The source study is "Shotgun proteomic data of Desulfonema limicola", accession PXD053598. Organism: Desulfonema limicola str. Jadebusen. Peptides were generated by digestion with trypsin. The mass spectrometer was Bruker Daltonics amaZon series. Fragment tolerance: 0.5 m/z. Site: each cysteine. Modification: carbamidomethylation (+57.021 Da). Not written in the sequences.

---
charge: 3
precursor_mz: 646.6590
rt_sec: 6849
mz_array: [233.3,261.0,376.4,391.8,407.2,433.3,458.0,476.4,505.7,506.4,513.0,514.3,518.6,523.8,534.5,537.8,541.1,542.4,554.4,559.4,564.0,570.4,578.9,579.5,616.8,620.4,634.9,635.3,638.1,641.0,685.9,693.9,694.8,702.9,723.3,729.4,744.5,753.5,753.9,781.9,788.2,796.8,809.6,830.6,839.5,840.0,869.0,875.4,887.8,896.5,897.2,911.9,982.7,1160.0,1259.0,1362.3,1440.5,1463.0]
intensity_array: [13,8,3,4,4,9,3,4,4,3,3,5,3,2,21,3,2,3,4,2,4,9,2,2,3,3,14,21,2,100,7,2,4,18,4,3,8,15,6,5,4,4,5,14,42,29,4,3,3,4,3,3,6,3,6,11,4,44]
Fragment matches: 376.4 y4; 433.3 y5 +G; 534.5 y6 +T; 391.8 y8 2+ +TF; 982.7 y10 +AE; 1463.0 y14; 839.5 y16 2+ +SQ; 261.0 b2 +FL; 476.4 b4 +SQ; 578.9 b10 2+; 702.9 b12 2+ +TF; 753.5 b13 2+ +T; 781.9 b14 2+ +G; 830.6 y16-H2O 2+; 233.3 a2; 641.0 prec-H2O 3+
Peptide: FLSQPFHVAETFTGTAGK 0.98
Modifications: none
Calculated mass: 1936.9683 Da
Mass error: -6.8 ppm
Explained intensity: 59%
Bonds covered: 7 of 17
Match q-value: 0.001
Source protein: ATP synthase subunit beta (atpD, A0A975B4D3)
Precursor neutral mass: 1936.955 Da
Order not fixed by the main ion series: F1-L2, S3-Q4, P5-V8, A9-E10, T11-F12, T15-K18